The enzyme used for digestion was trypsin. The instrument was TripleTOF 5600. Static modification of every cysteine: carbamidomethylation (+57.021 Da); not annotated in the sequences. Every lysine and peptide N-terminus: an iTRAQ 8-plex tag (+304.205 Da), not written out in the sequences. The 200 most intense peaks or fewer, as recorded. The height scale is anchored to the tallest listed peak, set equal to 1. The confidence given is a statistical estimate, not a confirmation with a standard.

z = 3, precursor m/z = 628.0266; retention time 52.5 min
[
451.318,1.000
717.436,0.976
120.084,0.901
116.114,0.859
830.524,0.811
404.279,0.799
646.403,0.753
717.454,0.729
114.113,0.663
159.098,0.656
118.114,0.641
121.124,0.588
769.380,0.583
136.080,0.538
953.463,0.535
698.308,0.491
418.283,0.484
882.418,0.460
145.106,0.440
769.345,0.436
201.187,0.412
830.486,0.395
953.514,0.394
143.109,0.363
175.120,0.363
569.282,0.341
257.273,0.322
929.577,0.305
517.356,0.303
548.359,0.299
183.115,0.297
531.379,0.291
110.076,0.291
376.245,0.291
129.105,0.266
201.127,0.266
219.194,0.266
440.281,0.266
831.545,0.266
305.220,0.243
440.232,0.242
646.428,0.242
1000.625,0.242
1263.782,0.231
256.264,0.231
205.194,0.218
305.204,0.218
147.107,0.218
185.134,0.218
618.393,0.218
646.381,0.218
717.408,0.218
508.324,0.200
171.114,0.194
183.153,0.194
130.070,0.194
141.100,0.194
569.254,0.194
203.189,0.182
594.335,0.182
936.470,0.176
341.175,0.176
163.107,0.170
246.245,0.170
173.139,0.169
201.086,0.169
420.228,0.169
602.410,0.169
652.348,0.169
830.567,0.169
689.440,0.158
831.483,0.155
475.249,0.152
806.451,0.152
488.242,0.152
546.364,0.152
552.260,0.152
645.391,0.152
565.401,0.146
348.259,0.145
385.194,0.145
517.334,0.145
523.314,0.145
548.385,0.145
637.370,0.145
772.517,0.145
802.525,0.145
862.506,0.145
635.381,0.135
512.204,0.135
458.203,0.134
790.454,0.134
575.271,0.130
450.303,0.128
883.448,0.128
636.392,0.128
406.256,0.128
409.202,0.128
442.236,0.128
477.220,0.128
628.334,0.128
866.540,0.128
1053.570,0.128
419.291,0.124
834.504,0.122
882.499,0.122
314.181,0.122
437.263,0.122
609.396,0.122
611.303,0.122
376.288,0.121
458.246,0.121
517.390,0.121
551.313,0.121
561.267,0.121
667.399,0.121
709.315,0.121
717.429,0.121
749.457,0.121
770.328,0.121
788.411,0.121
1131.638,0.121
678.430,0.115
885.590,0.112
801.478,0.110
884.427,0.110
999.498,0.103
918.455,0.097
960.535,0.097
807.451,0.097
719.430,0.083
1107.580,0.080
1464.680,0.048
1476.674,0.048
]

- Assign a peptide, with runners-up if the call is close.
  VLEALVAIAEEQHR
Assignment confidence: confident

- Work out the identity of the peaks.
  y(1) +R 175.120
y(3) +QH 440.232
y(4) +E 569.282
y(5) +E 698.308
y(6) +A 769.345
y(7) +I 882.418
y(8) +A 953.463
b(1) +V 404.279
b(2) +L 517.356
b(3) +E 646.403
b(4) +A 717.436
b(5) +L 830.524
b(6) +V 929.577
b(7) +A 1000.625
y(4)-NH3 552.260
y(8)-NH3 936.470
a(1) 376.288
a(4) 689.440
a(5) 802.525
reporter ion 114.113
reporter ion 116.114
reporter ion 118.114

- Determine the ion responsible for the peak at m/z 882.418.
  Ion: y(7). m/z: 882.418. Corresponds to the last 7 residues (IAEEQHR), charge 1+.

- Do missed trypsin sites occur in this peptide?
  Zero missed sites.

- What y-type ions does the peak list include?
  y1, y3, y4, y5, y6, y7 and y8.